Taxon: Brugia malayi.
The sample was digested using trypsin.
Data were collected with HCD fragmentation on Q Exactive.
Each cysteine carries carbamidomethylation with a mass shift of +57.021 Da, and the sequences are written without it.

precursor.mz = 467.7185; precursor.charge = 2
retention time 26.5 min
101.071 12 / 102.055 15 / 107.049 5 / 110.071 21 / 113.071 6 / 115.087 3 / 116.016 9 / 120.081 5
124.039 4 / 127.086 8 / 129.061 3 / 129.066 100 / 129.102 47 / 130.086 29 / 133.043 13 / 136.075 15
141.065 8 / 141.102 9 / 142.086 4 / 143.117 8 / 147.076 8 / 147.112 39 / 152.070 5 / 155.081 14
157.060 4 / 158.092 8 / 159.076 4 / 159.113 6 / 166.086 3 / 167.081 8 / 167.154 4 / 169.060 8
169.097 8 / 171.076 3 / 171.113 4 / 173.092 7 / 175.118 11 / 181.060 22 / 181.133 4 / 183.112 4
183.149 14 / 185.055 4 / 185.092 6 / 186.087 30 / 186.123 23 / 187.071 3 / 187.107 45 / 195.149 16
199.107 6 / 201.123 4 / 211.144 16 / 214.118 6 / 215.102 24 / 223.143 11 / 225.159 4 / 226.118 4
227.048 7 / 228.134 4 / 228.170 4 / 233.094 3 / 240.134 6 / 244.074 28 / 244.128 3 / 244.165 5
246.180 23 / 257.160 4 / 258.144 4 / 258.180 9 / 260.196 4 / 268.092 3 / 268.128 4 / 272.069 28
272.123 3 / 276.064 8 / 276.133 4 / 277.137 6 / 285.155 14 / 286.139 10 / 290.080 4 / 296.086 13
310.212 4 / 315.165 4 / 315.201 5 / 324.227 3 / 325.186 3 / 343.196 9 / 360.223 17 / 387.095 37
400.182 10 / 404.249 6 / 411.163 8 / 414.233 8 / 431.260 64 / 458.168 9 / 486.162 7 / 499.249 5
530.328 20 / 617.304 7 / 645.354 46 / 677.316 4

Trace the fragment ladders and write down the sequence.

The 2+ precursor at m/z 467.7185 corresponds to a neutral mass of 933.422 Da.

Here is the y series, read from the C-terminus and starting from water plus a proton (19.018):
y1 147.112: +128.094 = K
y2 246.180: +99.068 = V
y3 360.223: +114.043 = N
y4 431.260: +71.037 = A
y5 530.328: +99.068 = V
y6 645.354: +115.026 = D
Remaining mass between the last y ion and MH+: 289.08 = a gap that fits C(+57.02) + E (order open)

These singly charged ions give only part of the sequence: (289.08 Da)DVANVK.

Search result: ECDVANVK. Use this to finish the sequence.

Gap 289.08 -> EC[Carbamidomethyl] (289.073)
Calculated mass 933.423 Da; observed 933.422 Da.

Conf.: almost certain
Ions assigned:
ion	m/z
a(1)	102.055
y(1)-H2O	129.102
y(1)-NH3	130.086
imm. C(cam)	133.043
y(1)	147.112
y(2)-H2O	228.170
y(2)	246.180
b(2)-H2O	272.069
int. VAN	285.155
int. DVA	286.139
b(2)	290.080
y(3)-NH3	343.196
y(3)	360.223
b(3)-H2O	387.095
int. DVAN	400.182
y(4)-NH3	414.233
y(4)	431.260
b(4)-H2O	486.162
y(5)	530.328
y(6)	645.354